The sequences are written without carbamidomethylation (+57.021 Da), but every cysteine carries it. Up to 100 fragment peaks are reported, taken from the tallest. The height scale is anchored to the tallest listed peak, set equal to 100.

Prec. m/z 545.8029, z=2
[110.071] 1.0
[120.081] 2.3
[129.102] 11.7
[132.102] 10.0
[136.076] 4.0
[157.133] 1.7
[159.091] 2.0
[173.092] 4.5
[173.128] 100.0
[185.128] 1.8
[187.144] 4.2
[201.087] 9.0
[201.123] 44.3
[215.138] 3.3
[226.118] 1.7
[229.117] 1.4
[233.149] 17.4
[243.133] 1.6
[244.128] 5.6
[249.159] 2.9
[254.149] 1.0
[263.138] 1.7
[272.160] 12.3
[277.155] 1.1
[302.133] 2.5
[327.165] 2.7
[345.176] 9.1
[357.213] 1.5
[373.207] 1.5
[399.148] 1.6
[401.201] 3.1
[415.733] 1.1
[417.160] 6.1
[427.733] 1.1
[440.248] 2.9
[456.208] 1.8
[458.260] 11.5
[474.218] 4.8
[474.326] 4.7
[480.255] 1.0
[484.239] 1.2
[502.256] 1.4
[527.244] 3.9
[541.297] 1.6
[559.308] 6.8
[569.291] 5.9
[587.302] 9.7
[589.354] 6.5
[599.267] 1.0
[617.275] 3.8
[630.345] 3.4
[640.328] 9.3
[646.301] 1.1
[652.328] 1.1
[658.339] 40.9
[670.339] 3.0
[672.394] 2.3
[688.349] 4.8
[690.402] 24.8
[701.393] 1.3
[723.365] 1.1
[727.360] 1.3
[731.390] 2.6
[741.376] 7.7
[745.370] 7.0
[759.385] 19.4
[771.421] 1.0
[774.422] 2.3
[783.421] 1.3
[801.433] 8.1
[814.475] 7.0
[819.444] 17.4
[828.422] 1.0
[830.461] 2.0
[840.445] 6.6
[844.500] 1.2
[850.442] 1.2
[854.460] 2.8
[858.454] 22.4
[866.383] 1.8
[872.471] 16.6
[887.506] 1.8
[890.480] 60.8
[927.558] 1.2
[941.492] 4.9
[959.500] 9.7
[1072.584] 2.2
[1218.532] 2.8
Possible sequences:
* SLAETDKITL (0.99)
Modifications: none
Theoretical neutral mass: 1089.5918 Da
Observed mass: 1089.591 Da
Peaks accounted for:
mz,ion
132.10,y1
157.13,LA-28 internal
173.09,AE-28 internal
173.13,a2
185.13,LA internal
201.09,AE internal
201.12,b2
215.14,y2-18
233.15,y2
244.13,DK internal
254.15,b3-18
272.16,b3
302.13,AET internal
327.17,TDK-18 internal
345.18,TDK internal
357.21,DKI internal
373.21,a4
401.20,b4
417.16,AETD internal
458.26,TDKI internal
474.22,ETDK internal
474.33,y4
480.26,b9^2
484.24,b5-18
589.35,y5
599.27,b6-18
617.28,b6
672.39,y6-18
690.40,y6
727.36,b7-18
745.37,b7
801.43,y7-18
819.44,y7
830.46,a8
840.45,b8-18
858.45,b8
872.47,y8-18
890.48,y8
941.49,b9-18
959.50,b9

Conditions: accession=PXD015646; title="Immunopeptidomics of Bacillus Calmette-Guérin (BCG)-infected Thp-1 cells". Recorded for this sample: organism: Homo sapiens infected with Mycobacterium bovis BCG; strain: THP-1; material: macrophage-like cells (PMA-differentiated); treatment: infection with BCG-GFP; extract: HLA class I-bound peptides (W6/32 immunoprecipitation); fraction: pooled odd HPLC fractions. The workflow contained no protease digestion step. Recorded on Orbitrap Fusion Lumos.